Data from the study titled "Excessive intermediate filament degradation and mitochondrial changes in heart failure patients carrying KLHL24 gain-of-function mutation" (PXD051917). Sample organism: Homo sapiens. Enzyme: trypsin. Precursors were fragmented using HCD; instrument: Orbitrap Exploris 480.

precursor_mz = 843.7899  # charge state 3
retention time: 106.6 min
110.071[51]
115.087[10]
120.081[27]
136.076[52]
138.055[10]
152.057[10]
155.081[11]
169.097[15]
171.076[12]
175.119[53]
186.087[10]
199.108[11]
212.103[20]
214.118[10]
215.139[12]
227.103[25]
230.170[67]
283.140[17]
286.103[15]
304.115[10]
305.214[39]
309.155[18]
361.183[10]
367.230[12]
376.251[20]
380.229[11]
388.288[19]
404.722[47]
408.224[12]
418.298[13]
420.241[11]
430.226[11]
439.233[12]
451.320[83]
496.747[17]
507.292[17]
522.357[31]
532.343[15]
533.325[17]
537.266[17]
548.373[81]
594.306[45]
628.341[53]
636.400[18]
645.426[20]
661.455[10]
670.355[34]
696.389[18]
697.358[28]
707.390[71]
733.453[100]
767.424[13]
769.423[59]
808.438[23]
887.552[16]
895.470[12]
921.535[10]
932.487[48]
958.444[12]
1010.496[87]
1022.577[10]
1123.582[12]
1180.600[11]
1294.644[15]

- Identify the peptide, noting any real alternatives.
  [+304.2071]-AMYVYPPNVESSPELPK[+304.2071], 99%

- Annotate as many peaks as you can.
  451.32 [y1], 548.37 [y2], 769.42 [b4], 136.08 [imm. Y], 932.49 [b5], 305.21 [tag ion], 670.36 [b3], 376.25 [b1], 309.16 [internal PPN], 537.27 [internal PPNVE], 507.29 [b2], 887.55 [y5], 286.10 [internal ESS-H2O], 408.22 [internal PPNV], 304.12 [internal ESS], 661.46 [y3]
Further peaks fit a co-eluting peptide: [+304.2071]-SSDITSDLGNVLTSTPNAK[+304.2071] (3+), giving 522.36 [y2], 594.31 [b3], 636.40 [y3], 707.39 [b4], 733.45 [y4], 808.44 [b5], 895.47 [b6], 921.54 [y6], 1010.50 [b7], 1022.58 [y7], 1123.58 [b8], 1180.60 [b9], 1294.64 [b10]